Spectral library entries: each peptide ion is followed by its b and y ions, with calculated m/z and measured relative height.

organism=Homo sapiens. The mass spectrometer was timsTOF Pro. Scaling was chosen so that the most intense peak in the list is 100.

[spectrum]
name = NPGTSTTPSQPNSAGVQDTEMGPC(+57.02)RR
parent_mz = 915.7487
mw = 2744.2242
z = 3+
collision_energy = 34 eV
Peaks
370.172, 74 = b4
388.686, 73 = y6++
453.208, 71 = y7++
457.204, 60 = b5
503.731, 54 = y8++
558.252, 25 = b6
625.274, 40 = y10++
659.299, 72 = b7
703.319, 33 = y12++
887.902, 14 = y16++
971.443, 100 = b10
1043.973, 61 = y19++
1094.497, 65 = y20++
1145.021, 79 = y21++
1188.537, 99 = y22++
1239.061, 12 = y23++
1267.572, 66 = y24++
1269.571, 13 = b13
1286.064, 80 = b25++

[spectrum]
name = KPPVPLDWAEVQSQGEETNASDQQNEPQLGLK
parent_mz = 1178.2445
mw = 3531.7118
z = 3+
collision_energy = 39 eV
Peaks
317.218, 86 = y3
422.276, 20 = b4
430.302, 61 = y4
558.361, 55 = y5
632.413, 50 = b6
655.414, 48 = y6
747.440, 34 = b7
784.456, 66 = y7
886.427, 69 = y16++
945.965, 77 = b17++
1004.556, 16 = b9
1087.004, 19 = y20++
1151.033, 16 = y21++
1154.616, 75 = y10
1190.059, 33 = b22++
1200.567, 100 = y22++
1318.117, 73 = b24++
1439.660, 94 = b26++
1552.216, 91 = b28++

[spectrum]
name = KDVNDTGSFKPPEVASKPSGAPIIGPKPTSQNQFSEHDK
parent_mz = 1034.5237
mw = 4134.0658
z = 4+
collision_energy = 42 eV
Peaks
572.267, 40 = b5
817.369, 32 = b8
890.400, 100 = y7
900.960, 53 = b17++
964.437, 35 = b9
1047.534, 60 = y19++
1092.532, 78 = b10
1119.561, 62 = y21++
1168.088, 46 = y22++
1247.153, 41 = b25++
1275.651, 74 = y24++

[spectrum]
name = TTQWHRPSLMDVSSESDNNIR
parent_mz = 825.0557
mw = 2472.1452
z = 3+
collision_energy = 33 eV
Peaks
402.246, 100 = y3
405.704, 67 = b6++
554.288, 61 = b9++
560.765, 14 = y10++
619.809, 44 = b10++
631.316, 22 = y5
677.322, 32 = b11++
718.348, 33 = y6
726.856, 43 = b12++
770.372, 48 = b13++
810.401, 50 = b6
832.383, 78 = y15++
847.390, 26 = y7
878.410, 86 = b15++
910.434, 54 = y16++
934.422, 54 = y8
978.963, 81 = y17++
979.439, 54 = b17++
1021.454, 60 = y9
1120.523, 47 = y10
1136.032, 66 = y19++

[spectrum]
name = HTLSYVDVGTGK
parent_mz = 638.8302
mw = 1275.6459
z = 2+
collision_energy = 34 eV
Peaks
239.114, 45 = b2
305.182, 40 = y3
352.198, 29 = b3
362.203, 83 = y4
461.272, 100 = y5
576.299, 95 = y6
602.293, 31 = b5
675.367, 29 = y7
701.362, 31 = b6
816.389, 34 = b7
838.430, 38 = y8
915.457, 47 = b8
925.463, 44 = y9
972.479, 37 = b9
1038.547, 15 = y10
1073.526, 17 = b10
1130.548, 7 = b11
1139.594, 38 = y11

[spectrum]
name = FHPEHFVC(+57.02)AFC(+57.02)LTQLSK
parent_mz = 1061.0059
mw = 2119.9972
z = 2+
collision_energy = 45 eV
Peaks
285.135, 30 = b2
347.229, 26 = y3
475.287, 29 = y4
511.230, 33 = b4
576.335, 43 = y5
648.289, 89 = b5
795.357, 28 = b6
849.450, 11 = y7
894.426, 12 = b7
996.518, 12 = y8
1054.456, 43 = b8
1067.555, 100 = y9
1272.562, 11 = b10
1326.654, 47 = y11
1432.593, 11 = b11

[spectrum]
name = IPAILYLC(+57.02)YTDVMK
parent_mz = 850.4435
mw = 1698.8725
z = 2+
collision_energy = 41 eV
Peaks
211.144, 48 = b2
278.153, 12 = y2
282.181, 100 = b3
377.222, 40 = y3
395.265, 43 = b4
492.249, 37 = y4
508.349, 15 = b5
593.296, 12 = y5
671.413, 34 = b6
756.360, 33 = y6
784.497, 12 = b7
916.390, 30 = y7
1029.474, 78 = y8
1192.538, 34 = y9
1305.622, 21 = y10
1323.665, 17 = b11
1418.706, 5 = y11
1422.734, 16 = b12
1489.743, 5 = y12
1586.796, 15 = y13

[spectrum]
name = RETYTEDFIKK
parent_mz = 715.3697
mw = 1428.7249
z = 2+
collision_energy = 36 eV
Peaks
275.208, 65 = y2
286.151, 86 = b2
388.292, 100 = y3
550.262, 76 = b4
651.310, 80 = b5
780.352, 30 = b6
1042.448, 30 = b8
1043.541, 64 = y8
1144.589, 26 = y9
1155.532, 14 = b9

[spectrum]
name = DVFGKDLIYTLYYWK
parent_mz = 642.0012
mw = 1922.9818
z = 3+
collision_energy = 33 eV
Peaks
333.192, 40 = y2
496.255, 52 = y3
547.287, 49 = b5
633.342, 13 = b11++
659.319, 100 = y4
662.314, 82 = b6
714.874, 71 = b12++
772.403, 70 = y5
775.398, 30 = b7
873.451, 51 = y6
888.483, 15 = b8
1036.514, 34 = y7

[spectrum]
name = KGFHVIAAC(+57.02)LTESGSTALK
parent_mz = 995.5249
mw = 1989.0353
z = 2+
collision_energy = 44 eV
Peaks
331.234, 45 = y3
569.319, 100 = b5
682.404, 94 = b6
753.441, 48 = b7
824.478, 17 = b8
893.457, 54 = y9
1006.542, 15 = y10
1237.609, 18 = y12
1308.646, 86 = y13
1421.730, 18 = y14

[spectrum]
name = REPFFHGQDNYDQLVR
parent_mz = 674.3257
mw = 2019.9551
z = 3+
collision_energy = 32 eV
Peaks
274.187, 35 = y2
286.151, 71 = b2
383.204, 48 = b3
387.271, 23 = y3
407.703, 40 = b6++
436.214, 41 = b7++
500.243, 60 = b8++
515.330, 48 = y4
530.272, 100 = b4
557.757, 67 = b9++
614.778, 61 = b10++
630.357, 42 = y5
672.818, 56 = y11++
677.341, 90 = b5
696.310, 24 = b11++
753.823, 53 = b12++
793.420, 10 = y6
814.399, 16 = b6
817.853, 55 = b13++
868.413, 48 = y14++
871.421, 19 = b7
874.395, 65 = b14++
907.463, 31 = y7
923.929, 40 = b15++
932.934, 42 = y15++
999.480, 21 = b8
1022.490, 35 = y8
1114.506, 29 = b9
1150.549, 9 = y9
1207.570, 27 = y10

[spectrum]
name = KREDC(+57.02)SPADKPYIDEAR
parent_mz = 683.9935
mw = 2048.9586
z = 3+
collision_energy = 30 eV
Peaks
246.156, 15 = y2
285.203, 61 = b2
375.199, 47 = y3
388.671, 61 = b6++
432.217, 33 = y7++
437.198, 33 = b7++
472.716, 41 = b8++
490.226, 38 = y4
496.264, 7 = y8++
529.273, 39 = b4
530.230, 96 = b9++
553.777, 65 = y9++
589.296, 19 = y10++
594.277, 100 = b10++
603.310, 73 = y5
637.822, 41 = y11++
642.804, 69 = b11++
689.304, 29 = b5
724.335, 22 = b12++
761.354, 36 = y13++
766.373, 19 = y6
776.336, 63 = b6
780.877, 55 = b13++
818.867, 44 = y14++
838.391, 47 = b14++
863.426, 79 = y7
883.388, 26 = y15++
902.912, 16 = b15++
944.425, 19 = b8
991.521, 35 = y8
1059.452, 52 = b9
1106.548, 15 = y9
1187.547, 19 = b10